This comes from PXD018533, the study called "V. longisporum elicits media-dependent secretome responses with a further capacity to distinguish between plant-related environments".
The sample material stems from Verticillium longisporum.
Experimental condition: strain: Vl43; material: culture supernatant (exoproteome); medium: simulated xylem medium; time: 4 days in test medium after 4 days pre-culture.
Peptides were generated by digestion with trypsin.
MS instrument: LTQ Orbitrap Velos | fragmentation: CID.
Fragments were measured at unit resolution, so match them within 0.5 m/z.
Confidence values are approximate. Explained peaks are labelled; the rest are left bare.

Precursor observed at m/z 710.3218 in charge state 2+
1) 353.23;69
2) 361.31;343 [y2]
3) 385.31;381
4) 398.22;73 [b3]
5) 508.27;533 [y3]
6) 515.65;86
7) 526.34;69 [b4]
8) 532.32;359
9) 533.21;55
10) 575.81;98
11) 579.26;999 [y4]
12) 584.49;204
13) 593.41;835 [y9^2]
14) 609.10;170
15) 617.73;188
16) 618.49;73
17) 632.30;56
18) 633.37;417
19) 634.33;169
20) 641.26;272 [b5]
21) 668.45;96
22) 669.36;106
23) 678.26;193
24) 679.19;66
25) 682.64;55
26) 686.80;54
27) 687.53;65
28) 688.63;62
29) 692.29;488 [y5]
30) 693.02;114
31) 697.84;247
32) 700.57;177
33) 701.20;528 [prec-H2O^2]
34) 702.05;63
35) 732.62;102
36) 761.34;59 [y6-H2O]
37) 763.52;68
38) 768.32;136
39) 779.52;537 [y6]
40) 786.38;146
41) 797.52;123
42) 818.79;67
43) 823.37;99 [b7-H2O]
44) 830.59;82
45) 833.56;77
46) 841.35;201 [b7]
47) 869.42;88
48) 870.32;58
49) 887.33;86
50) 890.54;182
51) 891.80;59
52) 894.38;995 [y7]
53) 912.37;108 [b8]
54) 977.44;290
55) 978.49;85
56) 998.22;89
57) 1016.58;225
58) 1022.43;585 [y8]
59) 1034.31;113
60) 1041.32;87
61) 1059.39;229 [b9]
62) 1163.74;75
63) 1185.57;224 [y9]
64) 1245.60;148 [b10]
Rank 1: YAYQDSLAM(ox)WR
Match confidence: confident
PTMs: oxidation on M9
Theoretical neutral mass: 1418.6289 Da
Intensity explained: 56%
Bonds covered: 9 of 10
Observed mass: 1418.629 Da